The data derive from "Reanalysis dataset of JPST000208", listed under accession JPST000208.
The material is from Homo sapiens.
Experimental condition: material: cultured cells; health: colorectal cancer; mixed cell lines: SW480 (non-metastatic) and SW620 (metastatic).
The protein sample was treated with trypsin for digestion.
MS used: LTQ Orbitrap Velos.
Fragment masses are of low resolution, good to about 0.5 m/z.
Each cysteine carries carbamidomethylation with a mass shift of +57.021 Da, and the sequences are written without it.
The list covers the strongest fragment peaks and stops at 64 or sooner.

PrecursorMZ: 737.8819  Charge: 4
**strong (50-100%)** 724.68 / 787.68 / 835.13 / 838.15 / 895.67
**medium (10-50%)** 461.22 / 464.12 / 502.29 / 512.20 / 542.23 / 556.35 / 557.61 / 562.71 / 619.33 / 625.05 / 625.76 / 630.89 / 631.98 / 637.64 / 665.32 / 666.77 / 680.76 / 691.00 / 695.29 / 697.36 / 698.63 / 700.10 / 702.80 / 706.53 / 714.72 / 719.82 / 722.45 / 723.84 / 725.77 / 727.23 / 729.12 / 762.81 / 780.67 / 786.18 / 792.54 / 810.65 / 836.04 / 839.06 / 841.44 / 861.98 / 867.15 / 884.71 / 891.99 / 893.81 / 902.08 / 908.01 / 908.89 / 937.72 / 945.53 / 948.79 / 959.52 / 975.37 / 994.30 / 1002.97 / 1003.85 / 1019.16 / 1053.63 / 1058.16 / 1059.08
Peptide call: VKSLQADTTNTDTALTTLEEALAEKER 0.90
Molecular formula: C123H210N34O49
Monoisotopic mass: 2947.4986 Da
Explained intensity: 22%
Bond coverage: 8 of 26
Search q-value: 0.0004
Species: Homo sapiens
Peak annotations:
- 556.35: b(5)
- 723.84: b(14)²⁺
- 780.67: b(15)²⁺
- 787.68: y(14)²⁺
- 838.15: y(15)²⁺
- 895.67: y(16)²⁺
- 945.53: y(8)
- 1002.97: y(18)²⁺ or b(19)²⁺
- 1053.63: y(19)²⁺